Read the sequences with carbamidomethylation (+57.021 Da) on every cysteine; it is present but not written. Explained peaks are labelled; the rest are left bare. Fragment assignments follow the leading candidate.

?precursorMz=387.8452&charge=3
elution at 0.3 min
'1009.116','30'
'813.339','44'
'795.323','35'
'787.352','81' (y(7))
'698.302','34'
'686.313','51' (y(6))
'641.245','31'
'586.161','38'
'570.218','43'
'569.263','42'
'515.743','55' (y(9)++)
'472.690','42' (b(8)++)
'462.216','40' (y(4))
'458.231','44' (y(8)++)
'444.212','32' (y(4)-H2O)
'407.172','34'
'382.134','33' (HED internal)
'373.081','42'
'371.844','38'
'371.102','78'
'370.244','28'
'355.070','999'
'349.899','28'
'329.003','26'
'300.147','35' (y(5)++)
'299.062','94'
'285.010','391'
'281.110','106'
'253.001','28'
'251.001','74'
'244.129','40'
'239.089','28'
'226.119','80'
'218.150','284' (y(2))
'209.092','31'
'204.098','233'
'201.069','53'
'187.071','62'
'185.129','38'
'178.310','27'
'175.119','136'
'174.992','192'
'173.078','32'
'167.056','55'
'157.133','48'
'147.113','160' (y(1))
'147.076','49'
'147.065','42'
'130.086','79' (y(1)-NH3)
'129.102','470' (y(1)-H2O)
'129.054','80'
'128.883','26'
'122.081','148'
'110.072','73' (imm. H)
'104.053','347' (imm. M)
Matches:
1. MDKTSHEDAK, probability 0.99
Chemical formula: C46H76N14O19S
Calculated monoisotopic mass: 1160.5132 Da
Error: +0.5 ppm
Intensity explained: 33%
Cleavages seen: 8 of 9
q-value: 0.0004
Observed mass: 1160.514 Da
Order taken from the database: E7-D8

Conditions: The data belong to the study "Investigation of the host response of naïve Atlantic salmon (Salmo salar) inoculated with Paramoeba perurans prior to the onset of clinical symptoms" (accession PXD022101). The sample was taken from Salmo salar. The sample: material: blood serum. Digestion was done with trypsin. Instrument: Q Exactive, HCD.